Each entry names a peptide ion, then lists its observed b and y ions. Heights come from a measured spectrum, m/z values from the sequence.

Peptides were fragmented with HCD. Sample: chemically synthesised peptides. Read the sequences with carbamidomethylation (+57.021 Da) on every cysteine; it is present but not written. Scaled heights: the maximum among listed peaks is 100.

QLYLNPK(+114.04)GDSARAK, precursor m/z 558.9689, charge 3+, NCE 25
147.113	3	y1
242.150	7	b2
352.688	4	y7++
405.213	2	b3
445.288	1	y4
473.757	3	y8++
522.283	100	y9++
532.320	6	y5
572.293	1	b9++
579.305	57	y10++
632.340	2	b5
635.847	39	y11++
647.347	6	y6
704.369	28	y7
717.378	71	y12++
729.393	2	b6
764.897	2	b13++
773.920	10	y13++
1043.559	3	y9

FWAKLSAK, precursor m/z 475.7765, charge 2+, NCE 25
147.113	8	y1
218.150	2	y2
305.182	4	y3
334.155	33	b2
402.242	29	y7++
405.192	4	b3
418.266	7	y4
546.361	12	y5
617.398	100	y6
646.371	2	b5
733.403	2	b6
803.477	14	y7

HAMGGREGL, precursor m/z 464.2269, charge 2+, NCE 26
209.103	65	b2
305.648	1	b6++
340.144	6	b3
370.169	1	b7++
398.680	1	b8++
531.289	2	y5
588.310	25	y6
719.350	100	y7
790.388	66	y8

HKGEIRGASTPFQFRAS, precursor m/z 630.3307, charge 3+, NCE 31
266.161	25	b2
361.209	3	b6++
426.722	9	y7++
452.225	4	b4
480.257	2	y4
519.278	6	b10++
608.315	4	y5
641.339	2	b12++
705.368	3	b13++
719.383	20	y13++
755.383	3	y6
783.905	2	y14++
812.416	100	y15++
852.436	9	y7
876.463	44	y16++
1168.575	1	y11

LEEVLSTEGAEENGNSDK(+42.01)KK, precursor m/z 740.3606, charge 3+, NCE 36
147.113	9	y1
243.134	100	b2
275.208	7	y2
372.177	51	b3
445.313	27	y3
471.245	9	b4
531.265	6	y9++
647.372	17	y5
659.815	18	y12++
761.415	8	y6
774.860	10	y14++
818.437	22	y7
874.919	6	y16++
932.480	27	y8
1061.522	26	y9
1190.565	21	y10
1318.623	22	y12
1447.666	10	y13
1635.746	6	y15

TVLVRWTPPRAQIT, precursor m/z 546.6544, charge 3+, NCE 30
120.066	13	y1
201.123	14	b2
233.150	2	y2
314.207	1	b3
391.730	4	y7++
603.859	2	b10++
613.344	1	y10++
662.878	10	y11++
685.399	5	y6
703.407	14	b12++
719.420	100	y12++
759.949	7	b13++
768.954	4	y13++
782.452	12	y7
856.504	2	b7

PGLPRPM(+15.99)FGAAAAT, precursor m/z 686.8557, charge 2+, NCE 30
120.066	13	y1
155.081	21	b2
191.103	18	y2
262.140	2	y3
268.166	18	b3
383.207	1	b7++
456.742	4	b8++
485.252	15	b9++
520.771	57	b10++
556.289	100	b11++
591.808	53	b12++
627.327	11	b13++
765.408	5	b7
912.476	3	b8
969.497	4	b9
1040.535	13	b10
1105.546	8	y11
1111.572	18	b11
1182.609	17	b12
1253.646	3	b13
1275.651	1	y13

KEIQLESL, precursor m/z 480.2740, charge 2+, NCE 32
132.102	84	y1
219.134	100	y2
250.147	3	b4++
258.145	10	b2
306.689	2	b5++
348.177	2	y3
414.727	3	b7++
461.261	2	y4
499.287	27	b4
612.372	32	b5
741.414	27	b6
828.446	19	b7

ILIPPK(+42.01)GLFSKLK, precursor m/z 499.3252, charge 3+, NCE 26
227.175	19	b2
260.197	1	y2
340.259	2	b3
530.332	6	y9++
578.858	100	y10++
622.392	1	y5
635.400	32	y11++
691.942	2	y12++
792.498	2	y7
1059.656	5	y9
1156.709	2	y10

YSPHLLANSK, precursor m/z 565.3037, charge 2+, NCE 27
147.113	1	y1
234.145	2	y2
251.103	6	b2
348.188	2	y3
391.730	11	y7++
419.225	3	y4
440.256	100	y8++
483.772	10	y9++
485.214	2	b4
532.309	6	y5
598.298	2	b5
645.393	8	y6
711.382	1	b6
782.452	4	y7
879.505	8	y8

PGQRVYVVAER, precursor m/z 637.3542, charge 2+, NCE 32
155.081	4	b2
175.119	100	y1
283.140	7	b3
304.162	3	y2
351.190	8	b6++
375.199	7	y3
400.724	12	b7++
439.241	12	b4
450.259	11	b8++
474.267	8	y4
485.777	5	b9++
496.288	7	y8++
538.310	3	b5
550.298	3	b10++
560.317	5	y9++
588.828	7	y10++
701.373	7	b6
736.399	21	y6
800.441	16	b7
835.467	24	y7
899.510	21	b8
970.547	16	b9
1099.589	44	b10

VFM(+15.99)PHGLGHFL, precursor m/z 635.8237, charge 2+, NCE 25
132.102	14	y1
247.144	40	b2
279.170	26	y2
390.711	10	y7++
394.180	35	b3
416.229	4	y3
439.238	12	y8++
473.251	9	y4
496.742	49	b9++
512.755	50	y9++
570.276	56	b10++
586.289	39	y10++
628.291	10	b5
643.356	20	y6
780.415	14	y7
798.397	5	b7
855.418	5	b8
877.468	100	y8
992.477	24	b9
1024.503	11	y9

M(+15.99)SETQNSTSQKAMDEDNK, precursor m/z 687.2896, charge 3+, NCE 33
147.113	42	y1
235.075	74	b2
261.156	100	y2
364.117	26	b3
376.183	21	y3
475.716	15	y8++
505.225	55	y4
620.252	35	y5
677.301	24	y12++
734.323	57	y13++
751.293	62	y6
822.330	85	y7
848.876	32	y15++
913.397	20	y16++
950.425	32	y8
956.913	20	y17++
1165.515	17	y10
1266.563	14	y11

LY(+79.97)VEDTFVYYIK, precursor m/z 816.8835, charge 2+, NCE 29
147.113	9	y1
260.197	10	y2
357.121	100	b2
423.260	14	y3
456.189	29	b3
585.232	9	b4
586.324	29	y4
685.392	9	y5
700.259	2	b5
832.460	12	y6
933.508	14	y7
948.375	4	b7
1047.443	7	b8
1048.535	28	y8
1177.578	39	y9
1210.507	2	b9
1276.646	64	y10
1519.676	15	y11